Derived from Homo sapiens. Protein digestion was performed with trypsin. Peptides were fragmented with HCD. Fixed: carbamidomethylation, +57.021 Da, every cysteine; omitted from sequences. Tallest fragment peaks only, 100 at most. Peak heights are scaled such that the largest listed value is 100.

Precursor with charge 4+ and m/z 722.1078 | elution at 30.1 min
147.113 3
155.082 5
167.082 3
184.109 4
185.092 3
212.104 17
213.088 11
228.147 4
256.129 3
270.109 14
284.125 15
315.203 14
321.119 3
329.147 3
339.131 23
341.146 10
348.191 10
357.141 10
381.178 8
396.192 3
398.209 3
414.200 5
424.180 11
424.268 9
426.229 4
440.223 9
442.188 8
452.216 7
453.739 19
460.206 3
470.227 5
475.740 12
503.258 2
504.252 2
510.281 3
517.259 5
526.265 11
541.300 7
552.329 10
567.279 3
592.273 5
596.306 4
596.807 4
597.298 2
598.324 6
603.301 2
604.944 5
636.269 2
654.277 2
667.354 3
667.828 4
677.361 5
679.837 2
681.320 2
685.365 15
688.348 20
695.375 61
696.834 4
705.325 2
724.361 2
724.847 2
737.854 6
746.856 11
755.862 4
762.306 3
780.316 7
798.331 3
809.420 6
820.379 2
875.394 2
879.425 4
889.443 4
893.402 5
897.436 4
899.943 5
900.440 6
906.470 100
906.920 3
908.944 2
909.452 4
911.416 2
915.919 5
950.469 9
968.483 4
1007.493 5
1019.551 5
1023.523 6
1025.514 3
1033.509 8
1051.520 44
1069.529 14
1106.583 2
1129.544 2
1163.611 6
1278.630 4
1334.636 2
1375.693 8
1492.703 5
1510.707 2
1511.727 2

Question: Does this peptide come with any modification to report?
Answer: No.

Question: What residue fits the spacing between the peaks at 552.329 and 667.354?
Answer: Taking the difference yields 115.025, in agreement with aspartate (D), residue mass 115.027.

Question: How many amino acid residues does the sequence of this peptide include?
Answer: The peptide is 29 residues long.

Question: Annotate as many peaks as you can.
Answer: 906.47: y9+, 695.38: y7+, 1051.52: b10-H2O+, 688.35: y14++, 453.74: y9++, 212.10: int PN, 284.13: int PGE, 270.11: int PDG, 1069.53: b10+, 315.20: y3+, 475.74: b9-H2O++, 746.86: b15-H2O++, 213.09: int PD, 526.27: b10-H2O++, 552.33: b5+, 348.19: y7++, 357.14: int PDGS, 341.15: int PGEG, 950.47: b9-H2O+, 440.22: b8-H2O++, 424.27: b4+, 381.18: int PGPE, 1375.69: y14+, 541.30: y5+, 1163.61: y12+, 598.32: y6+, 900.44: y19-H2O++ 13C, 809.42: y8+, 470.23: int PDGSL, 1019.55: y10+, 1492.70: b15-H2O+, 155.08: int PG, 677.36: y7-H2O+, 899.94: y19-H2O++, 592.27: int PNPGPE, 1278.63: y13+, 667.83: b13-H2O++, 897.44: b8+, 968.48: b9+, 755.86: b15++, 909.45: y19++ 13C, 228.15: b2+, 879.43: b8-H2O+, 889.44: y9-NH3+, 184.11: int PN-CO, 667.35: b6+, 567.28: int PDGSLP, 510.28: y10++, 256.13: int TPG, 185.09: int PD-CO, 147.11: y1+, 603.30: b12-H2O++, 1334.64: b27++, 908.94: y19++, 1106.58: y11+, 679.84: y14-NH3++, 1510.71: b15+

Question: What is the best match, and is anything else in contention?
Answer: RAPVQDTEATPGEGTPDGSLPNPGPEPAK (confidence 99%)

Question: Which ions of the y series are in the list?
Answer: y1, y3, y5, y6, y7, y8, y9, y10, y11, y12, y13, y14 and y19.